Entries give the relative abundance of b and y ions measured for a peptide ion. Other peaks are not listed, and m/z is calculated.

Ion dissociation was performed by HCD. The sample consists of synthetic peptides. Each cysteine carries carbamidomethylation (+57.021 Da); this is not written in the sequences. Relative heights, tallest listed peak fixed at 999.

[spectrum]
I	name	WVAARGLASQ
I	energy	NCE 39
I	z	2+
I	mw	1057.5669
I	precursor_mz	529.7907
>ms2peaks
[147.076,240] y1
[234.108,120] y2
[286.155,100] b2
[305.146,20] y3
[357.192,20] b3
[584.330,30] b5
[631.352,30] y6
[641.352,20] b6
[702.389,120] y7
[754.436,40] b7
[773.426,999] y8
[825.473,50] b8
[872.495,360] y9
[912.505,30] b9

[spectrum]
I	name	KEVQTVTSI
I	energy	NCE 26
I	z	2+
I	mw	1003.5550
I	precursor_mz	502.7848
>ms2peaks
[132.102,410] y1
[219.134,999] y2
[258.145,60] b2
[293.663,20] b5++
[320.182,370] y3
[343.198,70] b6++
[357.213,110] b3
[393.721,200] b7++
[437.237,20] b8++
[485.272,250] b4
[520.298,50] y5
[586.320,210] b5
[648.356,30] y6
[685.388,629] b6
[786.436,689] b7
[873.468,460] b8

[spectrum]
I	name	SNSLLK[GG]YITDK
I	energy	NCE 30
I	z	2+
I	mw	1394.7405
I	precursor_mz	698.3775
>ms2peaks
[147.113,270] y1
[202.082,639] b2
[262.140,260] y2
[289.114,549] b3
[363.187,649] y3
[402.198,180] b4
[476.271,280] y4
[497.782,150] y7++
[515.282,90] b5
[554.324,100] y8++
[597.840,140] y9++
[639.335,799] y5
[654.862,70] y10++
[757.420,160] b6
[881.473,999] y6
[920.484,70] b7
[994.557,939] y7
[1107.641,340] y8
[1194.673,390] y9

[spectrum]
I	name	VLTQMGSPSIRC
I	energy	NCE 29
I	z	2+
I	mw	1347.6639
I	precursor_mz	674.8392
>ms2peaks
[213.160,270] b2
[314.207,110] b3
[335.150,80] y2
[442.266,70] b4
[568.763,90] y10++
[632.318,460] y5
[719.350,150] y6
[776.372,999] y7
[907.412,819] y8
[1035.471,220] y9
[1136.519,300] y10

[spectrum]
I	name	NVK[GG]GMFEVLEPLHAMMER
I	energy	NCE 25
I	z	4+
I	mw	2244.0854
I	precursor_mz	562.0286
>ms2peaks
[175.119,40] y1
[214.119,170] b2
[387.673,100] y6++
[396.197,40] b6++
[409.539,40] y10+++
[442.562,50] y11+++
[456.257,50] b3
[460.718,90] b7++
[492.741,859] y8++
[510.253,70] b8++
[513.278,60] b4
[534.599,30] y13+++
[557.263,430] y9++
[566.242,40] y4
[578.279,80] y14+++
[613.805,999] y10++
[637.280,80] y5
[644.318,130] b5
[663.339,769] y11++
[677.999,719] y16+++
[711.021,60] y17+++
[727.860,270] y12++
[774.339,130] y6
[791.387,100] b6
[801.394,130] y13++
[920.429,340] b7
[984.475,220] y8
[1019.498,120] b8